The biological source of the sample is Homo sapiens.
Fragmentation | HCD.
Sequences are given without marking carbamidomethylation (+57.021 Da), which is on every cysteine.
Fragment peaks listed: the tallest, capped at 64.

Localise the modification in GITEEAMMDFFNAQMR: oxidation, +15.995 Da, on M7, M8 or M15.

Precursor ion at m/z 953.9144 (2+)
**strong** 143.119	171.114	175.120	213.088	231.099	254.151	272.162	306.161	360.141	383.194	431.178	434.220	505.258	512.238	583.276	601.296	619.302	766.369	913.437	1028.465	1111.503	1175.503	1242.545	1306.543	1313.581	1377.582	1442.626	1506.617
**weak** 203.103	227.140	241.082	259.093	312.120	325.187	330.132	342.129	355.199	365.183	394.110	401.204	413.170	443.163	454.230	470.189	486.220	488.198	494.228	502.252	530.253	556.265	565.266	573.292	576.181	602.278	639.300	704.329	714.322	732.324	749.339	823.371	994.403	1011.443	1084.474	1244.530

The site is M8: GITEEAMM(+15.99)DFFNAQMR. Modification at M8 explains b7 at 732.324 and y9 at 1175.503; modification at M7 does not. Ion(s) y5 at 619.302, y6 at 766.369 and y8 at 1028.465: match for M8, no match for M15.

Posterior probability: 99%
Fragment matches: a2 (143.119); b2 (171.114); y1 (175.120); int(TE-CO) (203.103); int(TE-H2O) (213.088); int(TE) (231.099); int(EE-H2O) (241.082); b3-H2O (254.151); int(EE) (259.093); b3 (272.162); y2 (306.161); int(EEA-H2O) (312.120); int(EEA) (330.132); int(TEE-H2O) (342.129); int(TEE) (360.141); b4-H2O (383.194); int(MM(+15.99)D) (394.110); b4 (401.204); int(TEEA) (431.178); y3 (434.220); a5 (502.252); y4 (505.258); b5-H2O (512.238); b5 (530.253); b6-H2O (583.276); y5-NH3 (602.278); y5 (619.302); a7 (704.329); b7-H2O (714.322); b7 (732.324); y6-NH3 (749.339); y6 (766.369); y7 (913.437); y8-NH3 (1011.443); y8 (1028.465); y9-CH4SO (1111.503); y9 (1175.503); y10-CH4SO (1242.545); y10 (1306.543); y11-CH4SO (1313.581); y11 (1377.582); y12-CH4SO (1442.626); y12 (1506.617)